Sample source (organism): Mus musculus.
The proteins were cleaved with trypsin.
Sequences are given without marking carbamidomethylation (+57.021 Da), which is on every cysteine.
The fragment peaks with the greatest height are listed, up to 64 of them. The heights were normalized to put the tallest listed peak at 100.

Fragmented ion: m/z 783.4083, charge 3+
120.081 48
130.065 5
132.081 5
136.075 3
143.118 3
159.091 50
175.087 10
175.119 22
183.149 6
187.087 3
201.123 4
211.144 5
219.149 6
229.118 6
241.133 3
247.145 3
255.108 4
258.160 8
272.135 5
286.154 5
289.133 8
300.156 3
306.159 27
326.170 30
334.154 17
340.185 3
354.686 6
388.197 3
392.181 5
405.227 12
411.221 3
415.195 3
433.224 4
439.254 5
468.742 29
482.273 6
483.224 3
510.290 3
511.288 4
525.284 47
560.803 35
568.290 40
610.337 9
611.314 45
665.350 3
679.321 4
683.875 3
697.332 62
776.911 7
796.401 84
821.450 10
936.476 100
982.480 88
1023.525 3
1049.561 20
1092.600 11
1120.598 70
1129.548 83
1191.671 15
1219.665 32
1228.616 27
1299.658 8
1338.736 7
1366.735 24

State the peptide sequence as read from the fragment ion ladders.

Neutral mass 2347.203 Da (precursor m/z 783.4083, 3+).

The y ladder begins at 19.018 (water plus a proton) and is read from the C-terminus:
y1 175.119: +156.101 = R
y2 306.159: +131.040 = M
y3 405.227: +99.068 = V
y4 568.290: +163.063 = Y
y5 697.332: +129.042 = E
y6 796.401: +99.069 = V
y7 982.480: +186.079 = W
y8 1129.548: +147.068 = F
y9 1228.616: +99.068 = V
y10 1299.658: +71.042 = A
Step from the final y ion to the whole peptide (MH+): 1048.55 = an unread stretch

b ladder, starting at 1.007 for a proton, read from the N-terminus:
b2 272.135: +271.128 = a gap that may be D + R (this step gives no order)
b4 482.273: +210.138 = a gap that may be L/I + P (this step gives no order)
b5 611.314: +129.041 = E
b7 821.450: +210.136 = a gap that may be L/I + P (this step gives no order)
b8 936.476: +115.026 = D
b9 1049.561: +113.085 = L/I
b10 1120.598: +71.037 = A
b11 1219.665: +99.067 = V
b12 1366.735: +147.070 = F

Combined: {271.128}{210.138}E{210.136}DLAVFWVEYVMR. These steps give only the mass of each gap. Mass does not tell L from I, so L stands for either.

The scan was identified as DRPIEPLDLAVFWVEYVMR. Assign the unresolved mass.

- DR: calculated 271.128, observed 271.128
- PI: calculated 210.137, observed 210.138
- PL: calculated 210.137, observed 210.136
Whole peptide: calculated 2347.203 Da, measured 2347.203.

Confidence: high, 99%
Peak assignments: [(120.081, "imm(F)"), (136.075, "imm(Y)"), (159.091, "imm(W)"), (175.119, "y_1"), (183.149, "int PI-CO"), (201.123, "int LD-CO"), (211.144, "int PI"), (219.149, "int VF-CO"), (229.118, "int LD"), (247.145, "int VF"), (255.108, "b_2-NH3"), (258.160, "int WV-CO"), (272.135, "b_2"), (286.154, "int WV"), (289.133, "y_2-NH3"), (300.156, "int DLA"), (306.159, "y_2"), (326.170, "int PLD"), (334.154, "int FW"), (340.185, "int PIE"), (354.686, "b_6^2+"), (388.197, "y_3-NH3"), (392.181, "int VEY"), (405.227, "y_3"), (415.195, "int WVE"), (433.224, "int VFW"), (439.254, "int PLDL"), (468.742, "b_8^2+"), (482.273, "b_4"), (510.290, "int PLDLA"), (525.284, "b_9^2+"), (560.803, "b_10^2+"), (568.290, "y_4"), (610.337, "b_11^2+"), (611.314, "b_5"), (665.350, "int PIEPLD"), (679.321, "y_5-H2O"), (683.875, "b_12^2+"), (697.332, "y_5"), (776.911, "b_13^2+"), (796.401, "y_6"), (821.450, "b_7"), (936.476, "b_8"), (982.480, "y_7"), (1049.561, "b_9"), (1092.600, "a_10"), (1120.598, "b_10"), (1129.548, "y_8"), (1191.671, "a_11"), (1219.665, "b_11"), (1228.616, "y_9"), (1299.658, "y_10"), (1338.736, "a_12"), (1366.735, "b_12")]